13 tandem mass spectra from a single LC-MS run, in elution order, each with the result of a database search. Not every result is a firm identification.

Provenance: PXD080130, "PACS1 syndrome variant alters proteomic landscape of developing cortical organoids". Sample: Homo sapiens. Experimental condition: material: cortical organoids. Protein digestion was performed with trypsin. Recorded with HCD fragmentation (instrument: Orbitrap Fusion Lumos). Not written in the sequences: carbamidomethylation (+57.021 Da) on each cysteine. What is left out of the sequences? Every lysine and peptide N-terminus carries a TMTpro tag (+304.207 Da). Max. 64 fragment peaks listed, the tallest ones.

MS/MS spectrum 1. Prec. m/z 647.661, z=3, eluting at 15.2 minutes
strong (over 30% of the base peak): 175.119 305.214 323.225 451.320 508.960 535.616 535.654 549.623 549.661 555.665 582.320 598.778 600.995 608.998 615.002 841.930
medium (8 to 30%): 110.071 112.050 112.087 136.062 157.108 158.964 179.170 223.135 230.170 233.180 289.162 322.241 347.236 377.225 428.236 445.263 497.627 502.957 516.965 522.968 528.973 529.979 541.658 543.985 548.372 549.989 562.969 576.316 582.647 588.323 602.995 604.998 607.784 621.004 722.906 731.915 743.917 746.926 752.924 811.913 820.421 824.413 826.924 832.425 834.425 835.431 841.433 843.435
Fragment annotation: y1 175.119 | y2 289.162 | y3 445.263 | y3²⁺ 223.135 | y1-H2O 157.108 | y3-NH3 428.236 | p-H3PO4³⁺ 615.002 | imm(R-NH3) 112.087 | whole tag 305.214
First choice: KS[+79.9663]SSSSEDRNR
Probability: 20%
Alternative assignments: KSSSSS[+79.9663]EDRNR 20%; KSSS[+79.9663]SSEDRNR 15%; KSSSS[+79.9663]SEDRNR 15%

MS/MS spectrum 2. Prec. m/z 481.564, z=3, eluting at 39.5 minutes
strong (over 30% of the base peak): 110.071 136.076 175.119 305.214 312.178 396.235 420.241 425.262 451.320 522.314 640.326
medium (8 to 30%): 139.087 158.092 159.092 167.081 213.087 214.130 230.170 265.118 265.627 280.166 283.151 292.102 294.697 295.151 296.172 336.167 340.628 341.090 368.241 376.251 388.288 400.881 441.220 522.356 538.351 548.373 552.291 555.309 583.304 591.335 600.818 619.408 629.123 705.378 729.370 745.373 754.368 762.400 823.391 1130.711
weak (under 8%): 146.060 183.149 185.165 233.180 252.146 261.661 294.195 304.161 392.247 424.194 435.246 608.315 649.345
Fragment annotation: y1 175.119 | y2 312.178 | y3 425.262 | y4 522.314 | y4²⁺ 261.661 | b1 420.241 | b2 583.304 | b3 640.326 | b4 754.368 | y1-NH3 158.092 | y2-NH3 295.151 | y5-H3PO4 591.335 | y5-H3PO4²⁺ 296.172 | y6-H3PO4 705.378 | y7-H3PO4 762.400 | b5-H3PO4 823.391 | a1 392.247 | a2 555.309 | imm(H) 110.071 | imm(Y) 136.076 | whole tag 305.214
First choice: DYGNS[+79.9663]PLHR
Probability: 99%
Stretches of unproven order: none

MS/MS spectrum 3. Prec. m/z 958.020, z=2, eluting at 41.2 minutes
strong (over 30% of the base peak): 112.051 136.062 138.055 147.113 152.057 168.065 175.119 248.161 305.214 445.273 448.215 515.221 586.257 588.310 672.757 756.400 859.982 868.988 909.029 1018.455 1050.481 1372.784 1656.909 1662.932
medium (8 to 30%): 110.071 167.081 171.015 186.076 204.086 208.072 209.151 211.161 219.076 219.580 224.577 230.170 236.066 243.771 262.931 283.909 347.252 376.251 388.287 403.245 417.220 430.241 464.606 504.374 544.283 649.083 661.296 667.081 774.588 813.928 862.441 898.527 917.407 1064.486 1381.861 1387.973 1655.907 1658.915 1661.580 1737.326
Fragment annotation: y1 175.119 | y4 430.241 | y6 588.310 | y8 756.400 | y11 1372.784 | b1 376.251 | b2-H3PO4 445.273 | b12-NH3²⁺ 862.441 | p-H3PO4²⁺ 909.029 | whole tag 305.214
First choice: AS[+79.9663]PSKPASAPASR
Probability: 99%
Stretches of unproven order: P3-K5, P6-A7, S8-A9, P10-S12

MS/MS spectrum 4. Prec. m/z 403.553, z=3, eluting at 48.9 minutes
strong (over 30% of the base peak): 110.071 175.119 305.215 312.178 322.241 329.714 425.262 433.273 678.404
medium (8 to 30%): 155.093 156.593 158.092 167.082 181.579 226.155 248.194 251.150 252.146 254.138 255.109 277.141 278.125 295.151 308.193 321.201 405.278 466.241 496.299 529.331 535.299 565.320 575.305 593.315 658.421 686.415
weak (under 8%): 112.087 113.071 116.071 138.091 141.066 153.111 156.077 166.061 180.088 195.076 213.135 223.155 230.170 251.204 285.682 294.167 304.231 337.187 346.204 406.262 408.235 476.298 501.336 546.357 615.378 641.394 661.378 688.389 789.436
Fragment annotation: y1 175.119 | y2 312.178 | y2²⁺ 156.593 | y3 425.262 | y3²⁺ 213.135 | y4 496.299 | b1 433.273 | b2 546.357 | y1-NH3 158.092 | y2-H2O 294.167 | y2-NH3 295.151 | y3-NH3 408.235 | y5-H3PO4 565.320 | y6-H3PO4 678.404 | b2-NH3 529.331 | b3-H3PO4 615.378 | b4-H3PO4 686.415 | a1 405.278 | LH-CO internal 223.155 | LH internal 251.150 | imm(H) 110.071 | imm(R-NH3) 112.087 | whole tag 305.215
First choice: QLS[+79.9663]ALHR
Probability: 99%
Stretches of unproven order: none

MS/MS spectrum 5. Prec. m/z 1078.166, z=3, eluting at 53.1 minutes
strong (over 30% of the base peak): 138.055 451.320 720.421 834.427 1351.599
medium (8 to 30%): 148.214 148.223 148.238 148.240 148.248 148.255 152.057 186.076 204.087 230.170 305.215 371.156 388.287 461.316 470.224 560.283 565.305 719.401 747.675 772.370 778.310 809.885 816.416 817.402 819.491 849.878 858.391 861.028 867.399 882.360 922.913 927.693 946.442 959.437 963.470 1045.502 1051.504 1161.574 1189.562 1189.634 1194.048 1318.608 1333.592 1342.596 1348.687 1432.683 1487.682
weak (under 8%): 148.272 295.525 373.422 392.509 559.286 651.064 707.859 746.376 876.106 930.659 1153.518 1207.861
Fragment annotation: y1 451.320 | y4 720.421 | y5 819.491 | y9 1189.634 | b1 461.316 | b3 719.401 | b4 834.427 | b5 963.470 | b7 1189.562 | b8 1318.608 | b4-H2O 816.416 | b4-NH3 817.402 | b5-NH3 946.442 | b10-H3PO4²⁺ 772.370 | b12-H3PO4²⁺ 858.391 | b13-H3PO4²⁺ 922.913 | b22-H3PO4²⁺ 1342.596 | a7 1161.574 | p-H3PO4³⁺ 1045.502 | PGSE internal 371.156 | PGSEV internal 470.224 | whole tag 305.215
First choice: REEDEPEERS[+79.9663]GDETPGSEVPGDK
Probability: 75%
Alternative assignments: REEDEPEERSGDET[+79.9663]PGSEVPGDK 20%

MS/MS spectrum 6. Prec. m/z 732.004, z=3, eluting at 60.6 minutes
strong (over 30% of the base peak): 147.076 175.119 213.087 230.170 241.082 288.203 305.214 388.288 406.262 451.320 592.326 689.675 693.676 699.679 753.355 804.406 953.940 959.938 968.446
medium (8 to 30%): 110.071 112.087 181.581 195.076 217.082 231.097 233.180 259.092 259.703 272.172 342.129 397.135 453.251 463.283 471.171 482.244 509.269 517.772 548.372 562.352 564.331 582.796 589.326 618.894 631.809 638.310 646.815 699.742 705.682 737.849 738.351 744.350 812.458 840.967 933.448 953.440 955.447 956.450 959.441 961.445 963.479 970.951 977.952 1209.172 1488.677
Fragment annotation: y1 175.119 | y2 288.203 | b1 406.262 | b2 463.283 | b3 592.326 | b5 804.406 | b6 933.448 | y8-H3PO4²⁺ 453.251 | y9-H3PO4²⁺ 517.772 | y11-H3PO4²⁺ 646.815 | a3 564.331 | EPD internal 342.129 | EPDE internal 471.171 | imm(R-NH3) 112.087 | whole tag 305.214
First choice: TGEPDEEEGTFRSS[+79.9663]IR
Probability: 70%
Alternative assignments: TGEPDEEEGTFRS[+79.9663]SIR 15%; TGEPDEEEGT[+79.9663]FRSSIR 15%

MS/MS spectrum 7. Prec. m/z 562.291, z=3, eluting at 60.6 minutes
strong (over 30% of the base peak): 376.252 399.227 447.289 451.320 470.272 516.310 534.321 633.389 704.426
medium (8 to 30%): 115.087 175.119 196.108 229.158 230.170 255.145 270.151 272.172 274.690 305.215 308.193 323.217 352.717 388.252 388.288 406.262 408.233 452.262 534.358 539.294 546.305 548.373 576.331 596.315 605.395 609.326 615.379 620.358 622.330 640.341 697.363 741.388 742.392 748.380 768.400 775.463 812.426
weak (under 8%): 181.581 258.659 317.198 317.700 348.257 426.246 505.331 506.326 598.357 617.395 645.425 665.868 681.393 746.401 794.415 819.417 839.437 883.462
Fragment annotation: y1 175.119 | y2 272.172 | y4 470.272 | b1 376.252 | b2 447.289 | b3 534.321 | b4 633.389 | b5 704.426 | b6 775.463 | y2-NH3 255.145 | y4-H2O 452.262 | y5-H3PO4 539.294 | y5-H3PO4²⁺ 270.151 | y6-H3PO4 640.341 | y7-H3PO4 741.388 | y8-H3PO4 812.426 | y9-H3PO4 883.462 | b3-H2O 516.310 | b4-H2O 615.379 | a1 348.257 | a3 506.326 | a4 605.395 | whole tag 305.215
First choice: AASVAAATTS[+79.9663]PTPR
Probability: 98%
Stretches of unproven order: A7-S10, P11-T12

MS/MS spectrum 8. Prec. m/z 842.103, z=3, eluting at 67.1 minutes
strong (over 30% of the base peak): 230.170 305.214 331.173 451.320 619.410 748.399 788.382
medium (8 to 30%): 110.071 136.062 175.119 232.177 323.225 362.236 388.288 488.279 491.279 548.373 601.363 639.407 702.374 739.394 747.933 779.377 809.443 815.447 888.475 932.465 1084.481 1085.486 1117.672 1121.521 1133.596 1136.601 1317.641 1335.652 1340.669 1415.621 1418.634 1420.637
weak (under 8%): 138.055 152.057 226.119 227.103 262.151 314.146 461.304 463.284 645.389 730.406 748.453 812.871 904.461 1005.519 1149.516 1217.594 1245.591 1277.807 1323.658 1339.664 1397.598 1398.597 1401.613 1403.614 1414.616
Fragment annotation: y1 451.320 | y3 619.410 | y4 748.453 | y6 1277.807 | y6²⁺ 639.407 | y8²⁺ 747.933 | b1 362.236 | b3-H3PO4 488.279 | b4-H3PO4 601.363 | b5-H3PO4 730.406 | b7-H3PO4 932.465 | b9-H3PO4 1149.516 | b12-H3PO4²⁺ 904.461 | p-H3PO4³⁺ 809.443 | whole tag 305.214
First choice: GGS[+79.9663]LESDGCPKEPAK
Probability: 98%
Stretches of unproven order: G2-D7, G8-C9, P10-K11, P13-A14

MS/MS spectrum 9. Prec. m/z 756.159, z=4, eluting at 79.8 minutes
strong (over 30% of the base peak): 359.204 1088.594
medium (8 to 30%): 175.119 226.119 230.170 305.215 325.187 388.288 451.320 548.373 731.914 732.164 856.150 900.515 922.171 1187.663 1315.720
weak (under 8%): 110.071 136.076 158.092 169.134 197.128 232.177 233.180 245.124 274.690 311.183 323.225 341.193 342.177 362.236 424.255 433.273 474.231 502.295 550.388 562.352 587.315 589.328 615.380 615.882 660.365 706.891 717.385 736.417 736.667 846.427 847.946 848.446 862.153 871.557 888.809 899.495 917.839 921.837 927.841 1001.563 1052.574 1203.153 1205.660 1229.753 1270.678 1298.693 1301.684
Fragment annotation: y1 175.119 | y3 359.204 | y4 474.231 | y5 587.315 | y8 1229.753 | y8²⁺ 615.380 | y14³⁺ 736.417 | b1 362.236 | b2 433.273 | y1-NH3 158.092 | y2-NH3 245.124 | y3-H2O 341.193 | y3-NH3 342.177 | y17-NH3²⁺ 1203.153 | b3-H3PO4 502.295 | b4-H3PO4 589.328 | b5-H3PO4 660.365 | b6-H3PO4 717.385 | b7-H3PO4 846.427 | b12-H3PO4²⁺ 847.946 | PLKLD internal 871.557 | whole tag 305.215 | y8²⁺ 13C 615.882 | b12-H3PO4²⁺ 13C 848.446
First choice: GAS[+79.9663]SAGEASEKEPLKLDPSR
Probability: 80%
Alternative assignments: GASS[+79.9663]AGEASEKEPLKLDPSR 15%

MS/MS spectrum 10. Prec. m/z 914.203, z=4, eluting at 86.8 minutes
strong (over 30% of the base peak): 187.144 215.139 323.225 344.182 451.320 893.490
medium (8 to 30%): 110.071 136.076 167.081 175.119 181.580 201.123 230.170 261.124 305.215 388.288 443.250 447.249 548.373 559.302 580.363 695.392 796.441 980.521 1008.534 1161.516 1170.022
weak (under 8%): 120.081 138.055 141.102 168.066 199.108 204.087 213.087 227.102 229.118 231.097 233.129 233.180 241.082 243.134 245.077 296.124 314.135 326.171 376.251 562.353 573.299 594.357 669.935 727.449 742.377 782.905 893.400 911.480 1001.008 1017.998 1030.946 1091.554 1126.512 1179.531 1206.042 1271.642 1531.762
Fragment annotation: y1 451.320 | y2 580.363 | y3 695.392 | y4 796.441 | y5 893.490 | y5²⁺ 447.249 | y6 980.521 | y8 1271.642 | y10 1531.762 | y2-H2O 562.353 | y7-NH3 1091.554 | PTD-H2O internal 296.124 | PTD internal 314.135 | imm(H) 110.071 | imm(Y) 136.076 | whole tag 305.215
First choice: TLEVVS[+79.9663]PSQSVTGSAGHTPYYQSPTDEK
Probability: 75%

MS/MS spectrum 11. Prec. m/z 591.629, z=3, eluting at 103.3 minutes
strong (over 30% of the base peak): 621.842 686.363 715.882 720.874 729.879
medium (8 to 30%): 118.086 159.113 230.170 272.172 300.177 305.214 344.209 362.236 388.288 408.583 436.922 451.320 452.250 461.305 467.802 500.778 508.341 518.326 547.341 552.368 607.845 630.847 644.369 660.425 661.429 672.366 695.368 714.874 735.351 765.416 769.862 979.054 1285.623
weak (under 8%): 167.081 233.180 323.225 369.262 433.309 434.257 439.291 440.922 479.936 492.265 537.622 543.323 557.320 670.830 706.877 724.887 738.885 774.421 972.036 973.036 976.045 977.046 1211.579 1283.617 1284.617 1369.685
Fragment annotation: y1 118.086 | b1 362.236 | b2 461.305 | b3 518.326 | b10²⁺ 670.830 | b11²⁺ 735.351 | b5-H3PO4 644.369 | b8-H3PO4²⁺ 500.778 | b9-H3PO4²⁺ 557.320 | b10-H3PO4²⁺ 621.842 | b11-H3PO4²⁺ 686.363 | b12-H3PO4²⁺ 729.879 | b12-H2O²⁺ 769.862 | a2 433.309 | whole tag 305.214
First choice: GVGGS[+79.9663]AERLEESVV
Probability: 99%
Stretches of unproven order: G4-E10, S12-V13

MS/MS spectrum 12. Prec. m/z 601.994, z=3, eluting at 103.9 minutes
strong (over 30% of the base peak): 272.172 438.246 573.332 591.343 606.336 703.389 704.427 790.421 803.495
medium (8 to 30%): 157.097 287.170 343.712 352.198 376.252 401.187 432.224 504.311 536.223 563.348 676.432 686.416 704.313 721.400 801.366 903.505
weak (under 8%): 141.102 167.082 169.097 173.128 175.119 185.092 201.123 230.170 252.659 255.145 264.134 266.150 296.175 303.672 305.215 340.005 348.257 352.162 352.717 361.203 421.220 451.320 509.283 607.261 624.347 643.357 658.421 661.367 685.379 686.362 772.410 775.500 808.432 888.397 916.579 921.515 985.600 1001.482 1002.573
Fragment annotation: y1 175.119 | y2 272.172 | y4 536.223 | y5 607.261 | y6 704.313 | y7 801.366 | y7²⁺ 401.187 | y8 888.397 | y9 1001.482 | b1 376.252 | b2 504.311 | b3 591.343 | b4 704.427 | b5 803.495 | b6 916.579 | y2-NH3 255.145 | y4-H3PO4 438.246 | y5-H3PO4 509.283 | y6-H3PO4 606.336 | y6-H3PO4²⁺ 303.672 | y7-H3PO4 703.389 | y7-H3PO4²⁺ 352.198 | y8-H3PO4 790.421 | y9-H3PO4 903.505 | y10-H3PO4 1002.573 | b3-H2O 573.332 | b4-H2O 686.416 | b7-H2O 985.600 | a1 348.257 | a3 563.348 | a4 676.432 | a5 775.500 | PA-CO internal 141.102 | SP-CO internal 157.097 | SP-H2O internal 167.082 | PA internal 169.097 | SL-CO internal 173.128 | SP internal 185.092 | SL internal 201.123 | PPA internal 266.150 | whole tag 305.215
First choice: AQSLVISPPAPS[+79.9663]PR
Probability: 99%
Stretches of unproven order: P11-S12

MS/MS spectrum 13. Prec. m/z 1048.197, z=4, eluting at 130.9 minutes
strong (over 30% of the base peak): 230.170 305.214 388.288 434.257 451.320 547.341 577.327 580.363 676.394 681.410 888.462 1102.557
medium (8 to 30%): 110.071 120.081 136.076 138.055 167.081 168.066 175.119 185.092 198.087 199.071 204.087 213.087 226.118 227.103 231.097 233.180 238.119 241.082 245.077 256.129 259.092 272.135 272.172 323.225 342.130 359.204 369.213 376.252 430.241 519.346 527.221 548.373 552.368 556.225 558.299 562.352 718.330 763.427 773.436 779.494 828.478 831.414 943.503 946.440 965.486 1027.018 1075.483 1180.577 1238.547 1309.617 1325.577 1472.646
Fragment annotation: y1 175.119 | y2 272.172 | y3 359.204 | y4 430.241 | y5 558.299 | y6 718.330 | y7 831.414 | y8 946.440 | y9 1075.483 | y10 1238.547 | y11 1325.577 | y12 1472.646 | b1 376.252 | b3 577.327 | b4 676.394 | b5 763.427 | b7 965.486 | b10 1180.577 | b11 1309.617 | ASP-H2O internal 238.119 | ASP internal 256.129 | imm(F) 120.081 | imm(Y) 136.076 | whole tag 305.214
First choice: ASNVSSDGGTEPS[+79.9663]ALVDDNGSEEDFSYEDLCQASPR
Probability: 60%
Alternative assignments: ASNVSSDGGTEPSALVDDNGS[+79.9663]EEDFSYEDLCQASPR 35%